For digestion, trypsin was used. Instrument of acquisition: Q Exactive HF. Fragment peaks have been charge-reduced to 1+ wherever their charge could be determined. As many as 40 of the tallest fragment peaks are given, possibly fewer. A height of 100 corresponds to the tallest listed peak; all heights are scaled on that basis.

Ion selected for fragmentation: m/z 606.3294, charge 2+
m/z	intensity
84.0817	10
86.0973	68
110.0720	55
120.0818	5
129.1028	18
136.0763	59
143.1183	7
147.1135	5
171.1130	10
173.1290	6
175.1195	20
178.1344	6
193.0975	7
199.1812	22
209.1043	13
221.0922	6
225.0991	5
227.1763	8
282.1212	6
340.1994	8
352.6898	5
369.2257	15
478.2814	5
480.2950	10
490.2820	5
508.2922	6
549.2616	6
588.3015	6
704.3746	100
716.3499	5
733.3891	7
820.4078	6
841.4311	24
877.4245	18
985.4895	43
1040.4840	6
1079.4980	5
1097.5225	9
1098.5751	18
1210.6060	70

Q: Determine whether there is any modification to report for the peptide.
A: No, nothing to report.

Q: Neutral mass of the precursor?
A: Result 1210.644 Da; calc: (m/z − 1.00728) × 2.

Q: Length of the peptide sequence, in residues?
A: Its length is 11 residues.

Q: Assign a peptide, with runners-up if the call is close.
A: LLGSHPEVFGR
Probability correct: 0.99
Could also be: none

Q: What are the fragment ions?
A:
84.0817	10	?
86.0973	68	immonium L/I
110.0720	55	immonium H
120.0818	5	immonium F
129.1028	18	?
136.0763	59	?
143.1183	7	LG-CO internal
147.1135	5	?
171.1130	10	LG internal
173.1290	6	?
175.1195	20	y1
178.1344	6	?
193.0975	7	?
199.1812	22	a2
209.1043	13	?
221.0922	6	?
225.0991	5	SH internal
227.1763	8	b2
282.1212	6	GSH internal
340.1994	8	?
352.6898	5	y6^2
369.2257	15	?
478.2814	5	y4
480.2950	10	a5
490.2820	5	b5-H2O
508.2922	6	b5
549.2616	6	?
588.3015	6	?
704.3746	100	y6
716.3499	5	?
733.3891	7	?
820.4078	6	?
841.4311	24	y7
877.4245	18	?
985.4895	43	y9
1040.4840	6	?
1079.4980	5	?
1097.5225	9	?
1098.5751	18	y10
1210.6060	70	?

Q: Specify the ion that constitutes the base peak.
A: Assignment for m/z 704.3746: y6, i.e. the last 6 residues (PEVFGR), charge 1+.

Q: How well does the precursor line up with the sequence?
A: Compared with the calculated m/z (606.3302), the error amounts to -1.3 ppm.